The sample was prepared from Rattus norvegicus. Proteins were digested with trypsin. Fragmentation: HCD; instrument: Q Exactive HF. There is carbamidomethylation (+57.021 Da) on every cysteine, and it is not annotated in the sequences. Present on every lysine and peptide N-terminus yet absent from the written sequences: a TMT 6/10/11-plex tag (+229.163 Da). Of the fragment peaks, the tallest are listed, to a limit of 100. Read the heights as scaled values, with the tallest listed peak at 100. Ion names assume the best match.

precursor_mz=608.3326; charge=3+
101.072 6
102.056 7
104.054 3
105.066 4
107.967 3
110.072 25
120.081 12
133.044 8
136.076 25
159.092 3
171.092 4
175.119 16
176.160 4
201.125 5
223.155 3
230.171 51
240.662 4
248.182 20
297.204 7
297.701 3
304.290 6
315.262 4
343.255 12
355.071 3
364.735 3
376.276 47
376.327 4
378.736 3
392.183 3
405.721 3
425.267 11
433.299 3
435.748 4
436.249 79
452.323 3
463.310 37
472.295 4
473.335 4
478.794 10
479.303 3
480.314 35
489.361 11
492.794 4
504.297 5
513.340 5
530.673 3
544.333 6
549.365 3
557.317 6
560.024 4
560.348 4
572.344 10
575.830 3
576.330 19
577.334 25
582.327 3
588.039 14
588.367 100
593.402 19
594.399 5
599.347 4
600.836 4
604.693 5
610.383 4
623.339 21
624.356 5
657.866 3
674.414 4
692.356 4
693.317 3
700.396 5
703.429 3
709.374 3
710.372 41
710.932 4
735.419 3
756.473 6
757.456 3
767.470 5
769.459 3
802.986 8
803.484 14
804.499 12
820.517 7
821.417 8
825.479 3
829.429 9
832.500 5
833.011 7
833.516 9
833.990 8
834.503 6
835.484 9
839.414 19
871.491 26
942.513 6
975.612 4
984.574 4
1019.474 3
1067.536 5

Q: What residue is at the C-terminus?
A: It is lysine (K).

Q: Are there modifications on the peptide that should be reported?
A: No, nothing to report.

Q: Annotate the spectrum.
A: 376.28 is y1 +K, 463.31 is y2 +S, 623.34 is y3 +C, 710.37 is y4 +S, 839.41 is y5 +E, 1067.54 is y7 +DI, 343.26 is b1 +L, 480.31 is b2 +H, 240.66 is b2++, 593.40 is b3 +L, 297.20 is b3++, 756.47 is b4 +Y, 378.74 is b4++, 871.49 is b5 +D, 436.25 is b5++, 984.57 is b6 +I, 492.79 is b6++, 557.32 is b7++ +E, 600.84 is b8++ +S, 223.16 is y2-H2O++, 692.36 is y4-H2O, 821.42 is y5-H2O, 315.26 is a1, 452.32 is a2, 392.18 is internal LYD, 102.06 is immonium E, 110.07 is immonium H, 133.04 is immonium C(cam), 136.08 is immonium Y, 230.17 is cleaved tag

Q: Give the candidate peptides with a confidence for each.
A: LHLYDIESCSK, probability 99%

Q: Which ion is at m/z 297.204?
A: What appears at m/z 297.204 is b3++, namely the first 3 residues (LHL), charge 2+.

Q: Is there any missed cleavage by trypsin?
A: No, none.